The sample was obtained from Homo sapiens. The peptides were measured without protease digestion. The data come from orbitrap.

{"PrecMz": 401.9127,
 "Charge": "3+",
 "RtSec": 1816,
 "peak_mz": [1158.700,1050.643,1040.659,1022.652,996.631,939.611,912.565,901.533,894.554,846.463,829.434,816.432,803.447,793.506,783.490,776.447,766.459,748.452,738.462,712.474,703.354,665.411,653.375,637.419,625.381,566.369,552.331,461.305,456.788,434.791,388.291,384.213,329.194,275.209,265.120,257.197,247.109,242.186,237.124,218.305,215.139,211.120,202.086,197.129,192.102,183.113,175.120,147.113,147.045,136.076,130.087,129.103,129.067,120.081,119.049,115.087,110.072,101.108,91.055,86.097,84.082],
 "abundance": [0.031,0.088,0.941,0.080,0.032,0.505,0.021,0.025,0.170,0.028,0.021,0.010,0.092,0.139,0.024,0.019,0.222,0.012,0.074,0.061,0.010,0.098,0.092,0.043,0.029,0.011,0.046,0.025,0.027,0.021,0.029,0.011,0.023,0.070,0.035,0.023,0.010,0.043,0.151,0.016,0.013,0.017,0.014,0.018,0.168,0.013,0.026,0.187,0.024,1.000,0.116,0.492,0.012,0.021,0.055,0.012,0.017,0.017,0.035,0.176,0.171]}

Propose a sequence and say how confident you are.
#1 YTARPGGILKK (confidence 99%)

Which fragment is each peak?
y1 +K 147.113
y2 +K 275.209
y3 +L 388.291
y7 712.474
y8^2 +R 434.791
y9 +A 939.611
y10 +T 1040.659
b2 +YT 265.120
b7 703.354
b8 +I 816.432
y1-H2O 129.103
y1-NH3 130.087
y2-H2O 257.197
y10-H2O 1022.652
b2-H2O 247.109
a2 237.124
int(LK) 242.186
int(TAR) 329.194
int(PGGILK) 566.369
imm(K-NH3) 84.082
imm(L/I) 86.097
imm(K) 101.108
imm(Y) 136.076

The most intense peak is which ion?
m/z 136.076: imm(Y), the immonium ion of tyrosine.

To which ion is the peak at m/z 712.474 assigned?
m/z 712.474 represents y7, namely the last 7 residues (PGGILKK), charge 1+.

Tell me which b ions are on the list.
b2, b7 and b8.

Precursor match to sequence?
Error +2.3 ppm vs. calculated m/z 401.9118.